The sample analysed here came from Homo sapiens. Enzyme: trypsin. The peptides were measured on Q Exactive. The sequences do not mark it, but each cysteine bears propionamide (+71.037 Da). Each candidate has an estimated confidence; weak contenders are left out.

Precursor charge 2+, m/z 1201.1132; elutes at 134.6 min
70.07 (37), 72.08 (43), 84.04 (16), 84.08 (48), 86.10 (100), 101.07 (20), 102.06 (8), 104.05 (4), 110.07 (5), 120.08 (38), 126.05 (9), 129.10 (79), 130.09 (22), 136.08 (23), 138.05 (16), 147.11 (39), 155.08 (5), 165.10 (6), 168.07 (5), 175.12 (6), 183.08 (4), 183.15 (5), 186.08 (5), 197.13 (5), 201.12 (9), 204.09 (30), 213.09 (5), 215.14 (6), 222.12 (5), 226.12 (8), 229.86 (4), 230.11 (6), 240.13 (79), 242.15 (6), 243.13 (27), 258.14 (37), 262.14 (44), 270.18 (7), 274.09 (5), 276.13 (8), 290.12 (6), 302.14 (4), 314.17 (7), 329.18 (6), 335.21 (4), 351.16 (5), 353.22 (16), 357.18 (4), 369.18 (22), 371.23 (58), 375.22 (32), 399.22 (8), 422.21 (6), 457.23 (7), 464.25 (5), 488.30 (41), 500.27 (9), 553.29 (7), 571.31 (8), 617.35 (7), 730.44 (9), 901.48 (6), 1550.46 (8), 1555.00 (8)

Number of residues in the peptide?
Residue count: 20.

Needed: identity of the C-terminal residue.
Lysine, K.

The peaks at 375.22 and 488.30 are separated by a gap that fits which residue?
With a residue mass of 113.08, leucine or isoleucine (L/I) matches the gap of 113.08.

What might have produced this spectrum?
EKIEAELQDICNDVLELLDK - 0.99

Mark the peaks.
72.08 → immonium V
84.04 → immonium E-H2O
84.08 → immonium K-NH3
86.10 → immonium L/I
101.07 → immonium Q
102.06 → a1
129.10 → y1-H2O
130.09 → y1-NH3
147.11 → y1
215.14 → IE-CO internal
240.13 → b2-H2O
242.15 → LQ internal
243.13 → IE internal
258.14 → b2
262.14 → y2
314.17 → IEA internal
353.22 → b3-H2O
357.18 → LQD internal
371.23 → b3
375.22 → y3
457.23 → DVLE internal
488.30 → y4
500.27 → b4
553.29 → b5-H2O
571.31 → b5
617.35 → y5
730.44 → y6

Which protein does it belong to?
14-3-3 protein beta/alpha (YWHAB, P31946), residues 86 to 105.

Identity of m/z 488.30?
That's y4 at m/z 488.30, in other words the last 4 residues (LLDK), charge 1+.